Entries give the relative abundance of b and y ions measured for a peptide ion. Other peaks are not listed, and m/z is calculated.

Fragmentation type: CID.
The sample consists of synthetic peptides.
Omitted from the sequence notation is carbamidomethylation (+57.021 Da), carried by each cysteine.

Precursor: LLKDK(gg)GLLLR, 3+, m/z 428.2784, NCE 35
175.119 2 y1
201.147 2 y3 2+
227.175 12 b2
288.203 9 y2
356.721 11 b5 2+
385.232 4 b6 2+
401.287 28 y3
407.269 10 y6 2+
441.774 6 b7 2+
464.782 3 y7 2+
470.297 5 b4
498.316 6 b8 2+
514.371 6 y4
528.830 100 y8 2+
571.393 15 y5
585.372 48 y9 2+
712.435 1 b5
769.457 4 b6
882.541 1 b7

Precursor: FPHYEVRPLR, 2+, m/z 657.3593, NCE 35
382.187 3 b3
385.256 11 y3
465.235 2 b7 2+
466.769 4 y7 2+
535.299 100 y8 2+
541.357 2 y4
545.251 1 b4
570.303 5 b9 2+
583.825 17 y9 2+
640.425 25 y5
674.293 7 b5
769.468 4 y6
773.362 2 b6
929.463 7 b7
932.531 11 y7
1069.590 3 y8
1139.600 9 b9
1166.643 1 y9

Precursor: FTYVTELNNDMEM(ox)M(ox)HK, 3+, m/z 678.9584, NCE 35
249.123 5 b2
412.187 3 b3
477.180 1 y7 2+
511.255 4 b4
578.242 1 y4
591.223 5 y9 2+
612.303 2 b5
647.765 23 y10 2+
712.286 11 y11 2+
762.810 49 y12 2+
812.344 29 y13 2+
838.326 1 y6
893.876 100 y14 2+
944.400 8 y15 2+

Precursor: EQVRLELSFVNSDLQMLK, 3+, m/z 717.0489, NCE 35
258.108 2 b2
260.197 6 y2
357.177 3 b3
378.206 1 b6 2+
391.237 22 y3
417.723 3 y7 2+
434.748 2 b7 2+
474.745 10 y8 2+
478.264 9 b8 2+
513.278 3 b4
519.296 15 y4
524.279 17 y9 2+
551.798 37 b9 2+
597.813 15 y10 2+
601.332 81 b10 2+
626.362 5 b5
632.380 22 y5
641.329 9 y11 2+
658.354 20 b11 2+
697.871 23 y12 2+
701.870 43 b12 2+
747.407 25 y6
755.405 5 b6
759.383 13 b13 2+
762.392 1 y13 2+
815.925 21 b14 2+
818.934 8 y14 2+
834.439 42 y7
868.489 15 b7
879.955 14 b15 2+
896.985 4 y15 2+
945.475 30 b16 2+
946.519 25 y16 2+
948.482 100 y8
955.521 20 b8
1002.017 71 b17 2+
1010.548 2 y17 2+
1047.550 24 y9
1102.589 26 b9
1194.619 5 y10
1201.658 6 b10
1281.651 3 y11

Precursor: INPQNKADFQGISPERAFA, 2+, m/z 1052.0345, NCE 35
464.262 3 y4
690.357 10 y6
766.421 2 b7
777.389 20 y7
820.407 3 b15 2+
825.915 3 y15 2+
881.448 10 b8
890.473 3 y8
898.458 2 b16 2+
933.977 2 b17 2+
938.471 100 y17 2+
947.495 10 y9
995.492 7 y18 2+
1007.511 4 b18 2+
1028.516 1 b9
1075.553 4 y10
1156.575 2 b10
1222.621 21 y11
1326.680 4 b12
1337.648 10 y12
1408.686 15 y13
1413.712 3 b13
1536.781 4 y14
1639.807 1 b15
1650.823 4 y15
1875.935 2 y17

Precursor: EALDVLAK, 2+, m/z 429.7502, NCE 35
147.113 15 y1
201.087 4 b2
218.150 38 y2
314.171 1 b3
329.710 25 y6 2+
331.234 100 y3
365.229 4 y7 2+
545.329 37 y5
658.413 8 y6